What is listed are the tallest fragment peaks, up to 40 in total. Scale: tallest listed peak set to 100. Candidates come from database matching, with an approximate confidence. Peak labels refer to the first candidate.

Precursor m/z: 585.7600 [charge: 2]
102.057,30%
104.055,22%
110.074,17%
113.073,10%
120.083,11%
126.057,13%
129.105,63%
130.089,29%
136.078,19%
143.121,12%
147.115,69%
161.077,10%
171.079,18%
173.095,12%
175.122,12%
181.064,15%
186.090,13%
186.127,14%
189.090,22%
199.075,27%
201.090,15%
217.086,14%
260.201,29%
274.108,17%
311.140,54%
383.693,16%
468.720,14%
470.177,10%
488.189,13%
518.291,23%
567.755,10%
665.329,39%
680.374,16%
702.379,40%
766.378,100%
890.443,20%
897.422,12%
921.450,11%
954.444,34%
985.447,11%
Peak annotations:
147.115 y1+
260.201 y2+
518.291 y4+
665.329 y5+
766.378 y6+
383.693 y6++
897.422 y7+
954.444 y8+
217.086 b2+
274.108 b3+
129.105 y1-H2O+
130.089 y1-NH3+
702.379 y6-CH4SO+
890.443 y8-CH4SO+
468.720 y8-H2O++
199.075 b2-H2O+
488.189 b5-H2O+
102.057 a1+
189.090 a2+
104.055 Imm-M
Putative peptide: ESGMTM(ox)EELK
Match probability: 99%
Modified residues: oxidation on M6 | Calculated mass: 1169.4944 Da | Error: +9.4 ppm | Intensity explained: 67% | Observed mass: 1169.505 Da | Residues whose order the peaks leave open: E1-S2

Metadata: Sample source (organism): Homo sapiens. Sample conditions: material: blood plasma; clinical group: obesity; extract: undepleted plasma digest. Digestion of the proteins employed trypsin. The method of fragmentation was HCD.